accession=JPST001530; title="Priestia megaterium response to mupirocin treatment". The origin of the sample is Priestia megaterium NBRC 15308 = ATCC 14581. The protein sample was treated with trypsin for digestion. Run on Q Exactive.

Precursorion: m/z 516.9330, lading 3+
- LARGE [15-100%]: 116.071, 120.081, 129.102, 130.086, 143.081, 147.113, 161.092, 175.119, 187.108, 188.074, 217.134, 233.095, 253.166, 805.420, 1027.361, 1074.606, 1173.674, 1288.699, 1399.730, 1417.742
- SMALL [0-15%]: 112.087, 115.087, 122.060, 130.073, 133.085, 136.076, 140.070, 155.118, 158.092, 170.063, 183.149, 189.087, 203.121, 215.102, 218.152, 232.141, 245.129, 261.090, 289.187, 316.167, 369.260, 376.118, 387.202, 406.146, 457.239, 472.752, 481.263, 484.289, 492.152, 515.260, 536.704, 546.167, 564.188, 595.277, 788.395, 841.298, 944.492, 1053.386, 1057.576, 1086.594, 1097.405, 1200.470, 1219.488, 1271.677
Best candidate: MEDVLRPIYQER (confident)
Modifications: none
Formula: C67H109N19O21S
Precursor mass error: +0.4 ppm
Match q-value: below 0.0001
Observed mass: 1547.777 Da
Residues whose order the peaks leave open: P7-E11
Peak labels: 112.09 (immonium R-NH3), 136.08 (immonium Y), 158.09 (y1-NH3), 175.12 (y1), 187.11 (internal DV-CO), 215.10 (internal DV), 233.10 (a2), 261.09 (b2), 369.26 (internal VLR), 376.12 (b3), 472.75 (y7-NH3^2), 481.26 (y7^2), 484.29 (internal DVLR), 788.40 (y6-NH3), 805.42 (y6), 944.49 (y7-NH3), 1057.58 (y8-NH3), 1074.61 (y8), 1173.67 (y9), 1271.68 (y10-NH3), 1288.70 (y10), 1399.73 (y11-H2O), 1417.74 (y11)